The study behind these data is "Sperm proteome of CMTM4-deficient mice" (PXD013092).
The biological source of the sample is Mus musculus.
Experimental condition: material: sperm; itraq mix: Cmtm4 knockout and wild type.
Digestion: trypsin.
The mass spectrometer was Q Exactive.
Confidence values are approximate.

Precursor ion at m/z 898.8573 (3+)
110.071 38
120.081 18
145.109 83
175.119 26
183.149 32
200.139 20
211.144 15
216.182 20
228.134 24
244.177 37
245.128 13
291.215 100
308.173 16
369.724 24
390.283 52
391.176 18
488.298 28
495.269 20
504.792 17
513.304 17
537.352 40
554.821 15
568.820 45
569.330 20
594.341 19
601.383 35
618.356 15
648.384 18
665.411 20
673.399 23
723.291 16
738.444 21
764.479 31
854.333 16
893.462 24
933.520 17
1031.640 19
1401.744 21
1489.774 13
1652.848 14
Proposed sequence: [+144.1021]-VPFIHVGNQVVSELGPIVQFVK[+144.1021]
Certainty: firm
Elemental formula: C122[13C]6H204N30[15N]2O31
Theoretical neutral mass: 2693.5512 Da
Protein: Metaxin-2 (Mtx2, O88441)
Protein positions: 72-93
Species: Mus musculus
Neutral mass: 2693.550 Da
Peak assignments:
110.071 38 Imm-H
120.081 18 Imm-F
145.109 83 intact tag
175.119 26 unknown
183.149 32 int. PI-CO
200.139 20 int. QV-CO
211.144 15 int. PI
216.182 20 a1
228.134 24 int. QV
244.177 37 b1
245.128 13 int. PF
291.215 100 y1
308.173 16 unknown
369.724 24 b5^2+
390.283 52 y2
391.176 18 unknown
488.298 28 b3
495.269 20 int. PFIH
504.792 17 b8^2+
513.304 17 unknown
537.352 40 y3
554.821 15 unknown
568.820 45 b9^2+
569.330 20 unknown
594.341 19 int. PFIHV
601.383 35 b4
618.356 15 b10^2+
648.384 18 y4-NH3
665.411 20 y4
673.399 23 unknown
723.291 16 unknown
738.444 21 b5
764.479 31 y5
854.333 16 unknown
893.462 24 unknown
933.520 17 unknown
1031.640 19 y8
1401.744 21 unknown
1489.774 13 unknown
1652.848 14 unknown